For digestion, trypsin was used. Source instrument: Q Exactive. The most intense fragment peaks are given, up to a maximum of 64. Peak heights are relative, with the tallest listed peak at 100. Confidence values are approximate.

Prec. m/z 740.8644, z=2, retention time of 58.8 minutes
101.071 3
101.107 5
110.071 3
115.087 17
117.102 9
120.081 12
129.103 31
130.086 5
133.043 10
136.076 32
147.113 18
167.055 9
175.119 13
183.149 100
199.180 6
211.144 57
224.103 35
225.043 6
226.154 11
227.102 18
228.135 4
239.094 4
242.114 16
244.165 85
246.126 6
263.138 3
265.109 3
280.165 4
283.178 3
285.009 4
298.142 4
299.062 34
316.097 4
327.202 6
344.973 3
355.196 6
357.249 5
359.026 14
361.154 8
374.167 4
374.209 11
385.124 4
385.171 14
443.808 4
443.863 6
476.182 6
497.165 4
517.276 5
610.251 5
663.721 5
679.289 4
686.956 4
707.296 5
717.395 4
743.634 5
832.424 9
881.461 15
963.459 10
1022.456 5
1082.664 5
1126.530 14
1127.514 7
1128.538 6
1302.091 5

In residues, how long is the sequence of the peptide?
It contains 13 residues.

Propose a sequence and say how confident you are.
{"GSPLYMDSLC[Carbamidomethyl]IPK": "confident, 99%"}

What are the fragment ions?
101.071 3 none
101.107 5 imm. K
110.071 3 none
115.087 17 none
117.102 9 none
120.081 12 none
129.103 31 y1-H2O
130.086 5 y1-NH3
133.043 10 imm. C(cam)
136.076 32 imm. Y
147.113 18 y1
167.055 9 none
175.119 13 none
183.149 100 none
199.180 6 none
211.144 57 none
224.103 35 b3-H2O
225.043 6 none
226.154 11 y2-H2O
227.102 18 none
228.135 4 none
239.094 4 none
242.114 16 b3
244.165 85 y2
246.126 6 none
263.138 3 none
265.109 3 none
280.165 4 none
283.178 3 none
285.009 4 none
298.142 4 none
299.062 34 none
316.097 4 none
327.202 6 a4
344.973 3 none
355.196 6 b4
357.249 5 y3
359.026 14 none
361.154 8 int. SLC[Carbamidomethyl]
374.167 4 none
374.209 11 int. PLY
385.124 4 none
385.171 14 none
443.808 4 none
443.863 6 none
476.182 6 int. DSLC[Carbamidomethyl]
497.165 4 int. YMDS
517.276 5 y4
610.251 5 none
663.721 5 none
679.289 4 none
686.956 4 none
707.296 5 none
717.395 4 y6
743.634 5 none
832.424 9 y7
881.461 15 none
963.459 10 y8
1022.456 5 none
1082.664 5 none
1126.530 14 y9
1127.514 7 none
1128.538 6 none
1302.091 5 none

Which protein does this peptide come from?
ABC transporter, solute-binding protein (FUT82_00675, A0A0B7GUI3, Treponema phagedenis), residues 254 to 266.

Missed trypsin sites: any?
There are none.